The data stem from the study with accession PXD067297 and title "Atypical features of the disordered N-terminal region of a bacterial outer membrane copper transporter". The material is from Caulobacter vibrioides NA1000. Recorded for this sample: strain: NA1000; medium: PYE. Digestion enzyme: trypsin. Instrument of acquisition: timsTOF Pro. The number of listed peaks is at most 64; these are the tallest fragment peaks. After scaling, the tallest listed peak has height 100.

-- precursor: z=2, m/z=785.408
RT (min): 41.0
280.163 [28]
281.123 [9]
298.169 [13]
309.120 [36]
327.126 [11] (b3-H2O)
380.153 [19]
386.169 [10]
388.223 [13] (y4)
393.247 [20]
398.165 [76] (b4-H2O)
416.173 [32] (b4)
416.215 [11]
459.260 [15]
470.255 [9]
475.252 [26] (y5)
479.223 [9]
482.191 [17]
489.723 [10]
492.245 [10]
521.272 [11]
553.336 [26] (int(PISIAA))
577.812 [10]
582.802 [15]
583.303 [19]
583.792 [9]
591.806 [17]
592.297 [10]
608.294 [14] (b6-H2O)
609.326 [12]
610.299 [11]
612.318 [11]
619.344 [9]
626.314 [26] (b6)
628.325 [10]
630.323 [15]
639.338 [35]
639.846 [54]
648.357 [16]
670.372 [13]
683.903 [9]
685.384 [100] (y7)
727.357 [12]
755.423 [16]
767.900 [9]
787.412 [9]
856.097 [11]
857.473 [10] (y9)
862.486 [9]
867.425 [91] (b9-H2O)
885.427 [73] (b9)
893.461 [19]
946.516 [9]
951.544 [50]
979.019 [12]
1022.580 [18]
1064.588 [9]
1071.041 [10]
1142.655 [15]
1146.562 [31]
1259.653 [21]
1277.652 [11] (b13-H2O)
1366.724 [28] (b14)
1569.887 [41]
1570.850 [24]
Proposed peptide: EQSAPLSTAPISIAAN
Assignment confidence: good
Molecular formula: C67H112N18O25
Calculated mass: 1568.8046 Da
Share of listed intensity explained: 39%
Bonds covered: 7 of 15
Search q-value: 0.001
Termini: one end was not made by the enzyme
Stretches of unproven order: E1-A4, P5-L6, T8-A9, P10-I11, I13-A14, A15-N16